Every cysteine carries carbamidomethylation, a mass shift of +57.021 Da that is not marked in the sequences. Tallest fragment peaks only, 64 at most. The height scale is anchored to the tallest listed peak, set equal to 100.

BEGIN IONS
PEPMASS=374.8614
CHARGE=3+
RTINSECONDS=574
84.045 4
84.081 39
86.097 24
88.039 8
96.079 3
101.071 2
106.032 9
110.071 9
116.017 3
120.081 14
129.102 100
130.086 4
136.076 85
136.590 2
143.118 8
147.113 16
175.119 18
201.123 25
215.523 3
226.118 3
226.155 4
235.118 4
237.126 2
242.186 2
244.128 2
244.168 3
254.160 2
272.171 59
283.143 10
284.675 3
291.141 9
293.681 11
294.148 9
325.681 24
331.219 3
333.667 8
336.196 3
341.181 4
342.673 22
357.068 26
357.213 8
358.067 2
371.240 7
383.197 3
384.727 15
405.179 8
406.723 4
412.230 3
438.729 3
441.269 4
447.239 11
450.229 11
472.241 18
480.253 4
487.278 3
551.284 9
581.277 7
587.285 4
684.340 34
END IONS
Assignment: YFKPHSTSR
Conf.: 99%
Not ruled out: none in contention
PTMs: none
Monoisotopic mass: 1121.5618 Da
Precursor mass error: +0.5 ppm
Share of listed intensity explained: 36%
Bond coverage: 6 of 8
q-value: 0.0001
Protein match: Uncharacterized protein (A0A7M7QGI4)
Residues: 468-476
Species: Nasonia vitripennis
Identified fragments:
84.081 immonium K-NH3
110.071 immonium H
120.081 immonium F
136.076 immonium Y
175.119 y1
283.143 a2
294.148 y5^2
333.667 y6-H2O^2
342.673 y6^2
406.723 y7^2
450.229 y4
480.253 y8^2
587.285 y5
684.340 y6

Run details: Taxonomy: Nasonia vitripennis. The proteins were cleaved with trypsin. Spectra from Q Exactive HF.